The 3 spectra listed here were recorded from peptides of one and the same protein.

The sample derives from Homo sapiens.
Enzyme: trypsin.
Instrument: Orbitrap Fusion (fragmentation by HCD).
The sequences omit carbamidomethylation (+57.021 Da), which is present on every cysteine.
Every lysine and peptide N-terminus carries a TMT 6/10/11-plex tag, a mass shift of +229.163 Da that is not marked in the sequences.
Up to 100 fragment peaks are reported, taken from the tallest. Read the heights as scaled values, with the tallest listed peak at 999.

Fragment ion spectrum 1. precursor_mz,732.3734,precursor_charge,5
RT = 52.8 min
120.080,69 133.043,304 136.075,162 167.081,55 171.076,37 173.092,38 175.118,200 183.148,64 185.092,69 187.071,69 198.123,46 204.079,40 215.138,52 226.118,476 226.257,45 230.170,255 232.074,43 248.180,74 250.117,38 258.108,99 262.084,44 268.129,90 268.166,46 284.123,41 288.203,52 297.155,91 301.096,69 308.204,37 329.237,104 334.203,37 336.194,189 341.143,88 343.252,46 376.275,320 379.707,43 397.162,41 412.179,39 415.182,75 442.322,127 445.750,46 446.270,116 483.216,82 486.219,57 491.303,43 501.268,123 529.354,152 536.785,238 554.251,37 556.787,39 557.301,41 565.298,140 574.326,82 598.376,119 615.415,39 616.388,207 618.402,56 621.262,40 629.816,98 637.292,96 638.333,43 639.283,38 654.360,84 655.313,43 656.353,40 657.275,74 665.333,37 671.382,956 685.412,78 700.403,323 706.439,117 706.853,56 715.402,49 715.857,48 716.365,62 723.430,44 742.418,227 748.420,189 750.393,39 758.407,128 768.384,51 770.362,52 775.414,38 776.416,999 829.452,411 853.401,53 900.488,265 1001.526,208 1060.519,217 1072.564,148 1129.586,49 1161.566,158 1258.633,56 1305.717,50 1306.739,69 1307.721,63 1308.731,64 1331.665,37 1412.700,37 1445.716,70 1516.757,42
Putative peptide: VLSSCPQAGEATLLAPSTEAGGGLTCASAPQGTLR [0.99]
Ion assignments:
133.043	immonium C(cam)
167.081	int(PS-H2O)
173.092	int(AT)
175.118	y1
185.092	int(PS)
187.071	int(GE)
198.123	int(PQ-CO)
204.079	int(CA-CO)
215.138	int(TL)
226.118	int(PQ)
230.170	tag ion
232.074	int(CA)
258.108	int(AGE)
262.084	int(TC)
288.203	y2
297.155	int(PQA)
329.237	b1
336.194	y6++
415.182	int(PSTE)
442.322	b2
446.270	y4
483.216	int(PQAGE)
486.219	int(PSTEA)
529.354	b3
557.301	y5-NH3
574.326	y5
598.376	b4-H2O
616.388	b4
654.360	y6-NH3
671.382	y6
742.418	y7
748.420	a5
758.407	b5-H2O
776.416	b5
829.452	y8
900.488	y9
1001.526	b7
1060.519	y10
1072.564	b8
1129.586	b9
1161.566	y11
1258.633	b10
1331.665	y13
1412.700	b12-H2O
1445.716	y15
1516.757	y16

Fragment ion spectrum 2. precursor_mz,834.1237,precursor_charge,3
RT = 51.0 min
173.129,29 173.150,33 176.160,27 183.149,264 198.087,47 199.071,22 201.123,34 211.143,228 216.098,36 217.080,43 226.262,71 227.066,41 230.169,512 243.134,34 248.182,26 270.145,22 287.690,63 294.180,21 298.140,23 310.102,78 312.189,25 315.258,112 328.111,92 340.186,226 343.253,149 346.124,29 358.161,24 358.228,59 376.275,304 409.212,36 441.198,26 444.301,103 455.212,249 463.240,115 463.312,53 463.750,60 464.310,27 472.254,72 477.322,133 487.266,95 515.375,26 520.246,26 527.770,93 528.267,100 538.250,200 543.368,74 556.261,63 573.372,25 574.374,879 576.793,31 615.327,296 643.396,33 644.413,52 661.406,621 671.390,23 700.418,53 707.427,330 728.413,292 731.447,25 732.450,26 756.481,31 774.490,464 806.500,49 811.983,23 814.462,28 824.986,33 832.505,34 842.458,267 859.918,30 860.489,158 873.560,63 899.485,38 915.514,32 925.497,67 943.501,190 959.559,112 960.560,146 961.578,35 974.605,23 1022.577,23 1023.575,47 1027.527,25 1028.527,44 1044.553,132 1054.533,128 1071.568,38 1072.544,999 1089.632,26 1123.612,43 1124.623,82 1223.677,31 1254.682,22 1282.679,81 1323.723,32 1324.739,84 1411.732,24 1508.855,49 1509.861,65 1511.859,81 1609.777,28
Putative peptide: QEQINTEPLEDTVLSPTK [0.99]
Ion assignments:
173.129	int(TV-CO)
183.149	int(PL-CO)
198.087	int(NT-H2O)
199.071	int(DT-H2O)
201.123	int(TV)
211.143	int(PL)
216.098	int(NT)
217.080	int(DT)
230.169	tag ion
243.134	int(LE)
287.690	y3++
328.111	int(EDT-H2O)
340.186	int(EPL)
346.124	int(EDT)
358.161	int(LED)
358.228	b1
376.275	y1
455.212	int(PLED)
477.322	y2
487.266	b2
556.261	int(PLEDT)
574.374	y3
615.327	b3
643.396	y4-H2O
661.406	y4
700.418	a4
728.413	b4
756.481	y5-H2O
774.490	y5
814.462	a5
842.458	b5
873.560	y6
925.497	b6-H2O
943.501	b6
974.605	y7
1044.553	a7
1054.533	b7-H2O
1072.544	b7
1089.632	y8
1254.682	a9
1282.679	b9
1411.732	b10
1609.777	b12-H2O

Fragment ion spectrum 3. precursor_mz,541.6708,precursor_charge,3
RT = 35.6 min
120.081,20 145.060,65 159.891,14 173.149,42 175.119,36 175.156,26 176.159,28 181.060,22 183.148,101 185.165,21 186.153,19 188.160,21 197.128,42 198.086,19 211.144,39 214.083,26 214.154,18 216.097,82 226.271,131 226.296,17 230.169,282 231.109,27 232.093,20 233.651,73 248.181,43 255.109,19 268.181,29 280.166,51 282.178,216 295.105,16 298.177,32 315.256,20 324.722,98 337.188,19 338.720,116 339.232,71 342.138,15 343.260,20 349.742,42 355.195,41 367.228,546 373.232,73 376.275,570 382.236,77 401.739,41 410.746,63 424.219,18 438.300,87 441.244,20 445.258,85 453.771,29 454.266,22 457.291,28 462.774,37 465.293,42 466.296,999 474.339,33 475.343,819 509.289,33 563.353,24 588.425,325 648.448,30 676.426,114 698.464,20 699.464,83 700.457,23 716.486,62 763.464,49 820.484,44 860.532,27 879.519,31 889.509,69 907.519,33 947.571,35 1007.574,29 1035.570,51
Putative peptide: HVPLSGSQIVK [0.99]
Ion assignments:
145.060	int(SG)
183.148	int(PL-CO)
197.128	int(VP)
198.086	int(SQ-H2O)
211.144	int(PL)
214.083	int(SGS-H2O)
216.097	int(SQ)
230.169	tag ion
232.093	int(SGS)
233.651	b2++
280.166	int(PLS-H2O)
282.178	b3++
298.177	int(PLS)
338.720	b4++
339.232	a1
355.195	int(PLSG)
367.228	b1
373.232	b5-H2O++
376.275	y1
382.236	b5++
401.739	b6-H2O++
410.746	b6++
438.300	a2
445.258	b7-H2O++
454.266	b7++
466.296	b2
475.343	y2
509.289	b8-H2O++
563.353	b3
588.425	y3
676.426	b4
699.464	y4-NH3
716.486	y4
763.464	b5
820.484	b6
860.532	y6
879.519	a7
889.509	b7-H2O
907.519	b7
947.571	y7
1007.574	a8
1035.570	b8

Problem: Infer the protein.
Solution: DNA-directed RNA polymerase I subunit RPA34 (POLR1G, O15446).

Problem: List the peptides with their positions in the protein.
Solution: HVPLSGSQIVK (60-70), VLSSCPQAGEATLLAPSTEAGGGLTCASAPQGTLR (82-116), QEQINTEPLEDTVLSPTK (271-288).

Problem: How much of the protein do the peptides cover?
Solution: Residue count: 64 covered of 510 total (13%).